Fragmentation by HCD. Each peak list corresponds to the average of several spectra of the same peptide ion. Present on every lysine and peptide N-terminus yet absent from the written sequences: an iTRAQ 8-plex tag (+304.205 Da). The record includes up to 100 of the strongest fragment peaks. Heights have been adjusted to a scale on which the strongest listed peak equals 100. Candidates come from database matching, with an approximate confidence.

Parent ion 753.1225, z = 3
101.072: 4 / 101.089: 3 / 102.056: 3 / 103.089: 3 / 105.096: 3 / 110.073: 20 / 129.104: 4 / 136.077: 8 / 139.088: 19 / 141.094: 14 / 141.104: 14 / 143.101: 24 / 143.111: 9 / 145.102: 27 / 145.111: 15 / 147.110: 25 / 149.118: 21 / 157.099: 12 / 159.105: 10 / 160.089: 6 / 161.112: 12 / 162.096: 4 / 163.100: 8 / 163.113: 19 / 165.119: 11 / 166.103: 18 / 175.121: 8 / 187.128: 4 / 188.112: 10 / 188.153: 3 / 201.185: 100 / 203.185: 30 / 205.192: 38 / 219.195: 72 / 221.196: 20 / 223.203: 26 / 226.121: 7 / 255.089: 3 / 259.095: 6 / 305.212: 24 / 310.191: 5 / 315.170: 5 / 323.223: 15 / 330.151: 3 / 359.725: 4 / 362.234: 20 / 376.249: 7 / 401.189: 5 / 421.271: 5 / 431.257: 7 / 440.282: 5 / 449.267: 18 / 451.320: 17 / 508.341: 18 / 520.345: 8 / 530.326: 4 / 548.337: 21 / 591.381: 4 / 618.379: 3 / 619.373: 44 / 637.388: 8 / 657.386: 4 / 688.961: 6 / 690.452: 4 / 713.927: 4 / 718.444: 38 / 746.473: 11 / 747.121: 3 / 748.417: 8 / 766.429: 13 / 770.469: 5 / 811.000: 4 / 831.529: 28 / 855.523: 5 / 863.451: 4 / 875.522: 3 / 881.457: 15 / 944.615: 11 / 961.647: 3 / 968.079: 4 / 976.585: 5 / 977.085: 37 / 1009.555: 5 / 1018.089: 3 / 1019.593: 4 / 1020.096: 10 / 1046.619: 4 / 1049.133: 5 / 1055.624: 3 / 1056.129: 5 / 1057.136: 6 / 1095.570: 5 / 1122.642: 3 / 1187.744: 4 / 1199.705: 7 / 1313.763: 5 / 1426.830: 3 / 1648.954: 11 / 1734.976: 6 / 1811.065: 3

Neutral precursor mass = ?
In daltons, 2256.346, from (m/z − 1.00728) × 3.

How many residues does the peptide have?
Peptide length = 13 residues.

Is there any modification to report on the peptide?
None.

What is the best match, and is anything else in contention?
GSVAVLIKDEEGK
Match probability: 99%
Close rivals: none close

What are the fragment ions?
y1 451.320
y2 508.341
y3 637.388
y4 766.429
y5 881.457
y6 1313.763
y6^2 657.386
y7 1426.830
y7^2 713.927
y8^2 770.469
y10^2 855.523
b1 362.234
b2 449.267
b3 548.337
b4 619.373
b5 718.444
b6 831.529
b7 944.615
b8^2 688.961
b9^2 746.473
b10^2 811.000
b11^2 875.522
y3-H2O^2 310.191
y4-H2O 748.417
y5-H2O 863.451
b2-H2O 431.257
b3-H2O 530.326
a2 421.271
a3 520.345
a4 591.381
a5 690.452
parent-H2O^3 747.121
immonium E 102.056
cleaved tag 305.212

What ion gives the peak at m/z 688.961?
Assignment for m/z 688.961: b8^2, i.e. the first 8 residues (GSVAVLIK), charge 2+.

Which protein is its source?
DNA-binding transcriptional dual regulator CRP (crp, P0ACJ8), residues 46 to 58.

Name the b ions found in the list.
b1, b2, b3, b4, b5, b6, b7, b8, b9, b10 and b11.

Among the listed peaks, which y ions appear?
y1, y2, y3, y4, y5, y6, y7, y8 and y10.